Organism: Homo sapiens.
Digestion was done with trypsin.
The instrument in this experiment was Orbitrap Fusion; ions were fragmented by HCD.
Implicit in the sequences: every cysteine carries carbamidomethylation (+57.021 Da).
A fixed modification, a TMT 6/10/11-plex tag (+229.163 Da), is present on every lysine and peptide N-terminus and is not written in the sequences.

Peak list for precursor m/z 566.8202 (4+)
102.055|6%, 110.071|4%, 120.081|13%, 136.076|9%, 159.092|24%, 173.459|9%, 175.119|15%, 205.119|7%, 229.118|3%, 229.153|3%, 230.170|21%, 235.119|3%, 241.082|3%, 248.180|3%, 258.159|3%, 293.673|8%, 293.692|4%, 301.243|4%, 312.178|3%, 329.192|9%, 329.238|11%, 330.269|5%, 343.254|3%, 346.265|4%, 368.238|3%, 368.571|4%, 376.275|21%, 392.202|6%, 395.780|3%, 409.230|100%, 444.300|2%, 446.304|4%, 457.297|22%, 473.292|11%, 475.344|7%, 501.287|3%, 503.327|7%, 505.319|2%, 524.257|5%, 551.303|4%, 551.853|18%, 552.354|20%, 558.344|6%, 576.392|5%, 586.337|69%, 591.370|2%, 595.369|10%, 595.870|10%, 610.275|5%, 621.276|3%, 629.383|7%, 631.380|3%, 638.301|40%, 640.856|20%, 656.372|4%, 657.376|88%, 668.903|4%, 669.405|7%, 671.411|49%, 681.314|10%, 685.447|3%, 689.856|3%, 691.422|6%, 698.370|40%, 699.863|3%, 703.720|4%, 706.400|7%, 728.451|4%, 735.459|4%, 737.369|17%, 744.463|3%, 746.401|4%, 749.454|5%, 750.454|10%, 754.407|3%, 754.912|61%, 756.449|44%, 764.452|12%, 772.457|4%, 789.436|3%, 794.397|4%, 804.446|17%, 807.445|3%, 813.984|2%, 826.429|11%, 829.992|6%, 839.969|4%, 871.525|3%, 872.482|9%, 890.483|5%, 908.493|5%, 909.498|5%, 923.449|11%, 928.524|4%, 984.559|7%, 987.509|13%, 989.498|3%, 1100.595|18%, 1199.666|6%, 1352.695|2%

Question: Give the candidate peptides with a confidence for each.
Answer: VQEAVLDKWVNDPHR (0.99)

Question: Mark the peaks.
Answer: 175.119 is y1, 312.178 is y2, 409.230 is y3, 205.119 is y3++, 524.257 is y4, 638.301 is y5, 737.369 is y6, 923.449 is y7, 640.856 is y8++, 698.370 is y9++, 754.912 is y10++, 804.446 is y11++, 839.969 is y12++, 329.238 is b1, 457.297 is b2, 586.337 is b3, 657.376 is b4, 756.449 is b5, 984.559 is b7, 671.411 is b8++, 764.452 is b9++, 813.984 is b10++, 928.524 is b12++, 392.202 is y3-NH3, 621.276 is y5-NH3, 689.856 is y9-NH3++, 746.401 is y10-NH3++, 301.243 is a1, 558.344 is a3, 629.383 is a4, 728.451 is a5, 229.118 is LD internal, 235.119 is PH internal, 473.292 is DK internal, 685.447 is VLDK internal, 772.457 is LDKW internal, 102.055 is immonium E, 110.071 is immonium H, 159.092 is immonium W, 230.170 is intact tag

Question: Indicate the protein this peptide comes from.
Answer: Golgi phosphoprotein 3 (GOLPH3, Q9H4A6), residues 217 to 231.

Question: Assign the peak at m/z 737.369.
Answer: The peak at m/z 737.369 comes from y6, that is, the last 6 residues (VNDPHR), charge 1+.

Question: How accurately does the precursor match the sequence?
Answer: Theory gives m/z 566.8193; the error is then +1.7 ppm.

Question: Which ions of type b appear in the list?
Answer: b1, b2, b3, b4, b5, b7, b8, b9, b10 and b12.